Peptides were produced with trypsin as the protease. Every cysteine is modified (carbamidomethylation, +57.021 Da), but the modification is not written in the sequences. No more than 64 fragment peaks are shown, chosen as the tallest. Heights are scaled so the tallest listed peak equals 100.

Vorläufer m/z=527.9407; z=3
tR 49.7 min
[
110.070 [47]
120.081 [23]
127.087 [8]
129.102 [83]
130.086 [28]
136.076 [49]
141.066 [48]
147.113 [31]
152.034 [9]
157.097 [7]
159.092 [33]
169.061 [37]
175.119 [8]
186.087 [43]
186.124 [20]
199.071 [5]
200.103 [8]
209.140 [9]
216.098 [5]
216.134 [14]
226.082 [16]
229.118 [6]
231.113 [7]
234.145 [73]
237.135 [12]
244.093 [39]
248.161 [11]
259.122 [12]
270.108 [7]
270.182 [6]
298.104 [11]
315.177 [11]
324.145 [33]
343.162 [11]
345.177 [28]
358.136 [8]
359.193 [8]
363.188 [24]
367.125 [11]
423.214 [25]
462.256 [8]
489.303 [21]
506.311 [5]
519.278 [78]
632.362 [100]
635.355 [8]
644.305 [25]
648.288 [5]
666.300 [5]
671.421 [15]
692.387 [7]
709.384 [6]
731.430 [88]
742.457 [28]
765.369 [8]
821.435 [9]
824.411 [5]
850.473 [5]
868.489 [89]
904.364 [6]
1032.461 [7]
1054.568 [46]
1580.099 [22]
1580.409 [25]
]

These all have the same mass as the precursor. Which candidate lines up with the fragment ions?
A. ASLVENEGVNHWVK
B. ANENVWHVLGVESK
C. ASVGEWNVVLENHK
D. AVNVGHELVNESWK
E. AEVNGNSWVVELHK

B, i.e. ANENVWHVLGVESK.

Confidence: 0.99
Fragment assignments: 110.070 = H immonium; 129.102 = y1-H2O; 130.086 = y1-NH3; 147.113 = y1; 157.097 = internal GV; 159.092 = W immonium; 169.061 = b2-NH3; 186.087 = b2; 209.140 = internal HV-CO; 216.098 = internal NE-CO; 216.134 = y2-H2O; 226.082 = internal NE-H2O; 229.118 = internal VE; 234.145 = y2; 237.135 = internal HV; 244.093 = internal NE; 270.182 = internal VLG; 298.104 = b3-NH3; 324.145 = internal WH; 343.162 = internal ENV; 345.177 = y3-H2O; 358.136 = internal NEN; 363.188 = y3; 423.214 = internal VWH; 462.256 = y4; 519.278 = y5; 632.362 = y6; 731.430 = y7; 850.473 = y8-H2O; 868.489 = y8; 1054.568 = y9